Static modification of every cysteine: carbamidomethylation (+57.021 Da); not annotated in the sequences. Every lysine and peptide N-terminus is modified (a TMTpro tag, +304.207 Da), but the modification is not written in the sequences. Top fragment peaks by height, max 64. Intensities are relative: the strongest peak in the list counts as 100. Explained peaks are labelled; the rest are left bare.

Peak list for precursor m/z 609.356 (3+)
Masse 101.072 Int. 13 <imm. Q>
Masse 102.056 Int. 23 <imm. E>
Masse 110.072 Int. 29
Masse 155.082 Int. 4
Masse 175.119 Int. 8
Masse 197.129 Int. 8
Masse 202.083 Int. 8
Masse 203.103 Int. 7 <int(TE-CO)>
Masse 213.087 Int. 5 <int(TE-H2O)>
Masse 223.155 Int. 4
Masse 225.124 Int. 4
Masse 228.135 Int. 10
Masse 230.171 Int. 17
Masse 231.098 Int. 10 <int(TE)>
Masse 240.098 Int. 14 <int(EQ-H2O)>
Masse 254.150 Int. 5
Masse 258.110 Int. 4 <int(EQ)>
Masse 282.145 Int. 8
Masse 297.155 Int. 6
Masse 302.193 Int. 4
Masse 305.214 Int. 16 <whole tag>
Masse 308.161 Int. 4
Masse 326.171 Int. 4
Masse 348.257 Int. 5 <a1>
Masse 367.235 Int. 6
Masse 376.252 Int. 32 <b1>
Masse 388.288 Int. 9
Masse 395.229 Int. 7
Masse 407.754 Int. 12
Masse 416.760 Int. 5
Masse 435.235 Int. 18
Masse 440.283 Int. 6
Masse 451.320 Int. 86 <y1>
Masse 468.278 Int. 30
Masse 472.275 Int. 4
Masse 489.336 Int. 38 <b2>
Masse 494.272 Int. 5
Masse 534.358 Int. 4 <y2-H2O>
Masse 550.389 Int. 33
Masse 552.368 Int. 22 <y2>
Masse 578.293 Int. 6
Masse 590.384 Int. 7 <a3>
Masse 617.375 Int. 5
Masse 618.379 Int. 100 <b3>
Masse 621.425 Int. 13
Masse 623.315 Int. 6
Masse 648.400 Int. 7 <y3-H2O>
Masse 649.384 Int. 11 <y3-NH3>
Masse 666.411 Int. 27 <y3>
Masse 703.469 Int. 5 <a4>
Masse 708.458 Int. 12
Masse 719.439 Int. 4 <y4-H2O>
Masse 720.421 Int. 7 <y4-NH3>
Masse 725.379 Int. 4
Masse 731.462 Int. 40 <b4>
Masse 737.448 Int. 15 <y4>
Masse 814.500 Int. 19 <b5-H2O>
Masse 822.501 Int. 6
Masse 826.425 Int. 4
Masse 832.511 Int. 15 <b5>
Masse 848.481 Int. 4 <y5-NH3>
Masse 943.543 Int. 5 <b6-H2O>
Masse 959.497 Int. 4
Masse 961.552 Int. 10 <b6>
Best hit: AIELTEQANTK (99%)
PTMs: only the fixed ones; Chemical formula: C67[13C]14H138N16[15N]4O26; Matched intensity: 64%; Bonds covered: 10 of 10; From protein: Small ribosomal subunit protein uS3c (rps3, P56798); Protein positions: 148-158; Species: Arabidopsis thaliana
Likely co-fragmented peptide: GSFETIHIQDSTGHEFATR, charge 4, m/z 610.06; its peaks: y1 175.119, y4 494.272, y5 623.315, b4 725.379, b5 826.425

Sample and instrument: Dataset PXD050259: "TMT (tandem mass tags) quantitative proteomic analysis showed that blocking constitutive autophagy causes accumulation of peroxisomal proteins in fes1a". Biological source: Arabidopsis thaliana. Experimental condition: material: seedlings; medium: MS solid medium. Protein digestion was performed with trypsin. Run on Q Exactive HF, fragmented with HCD.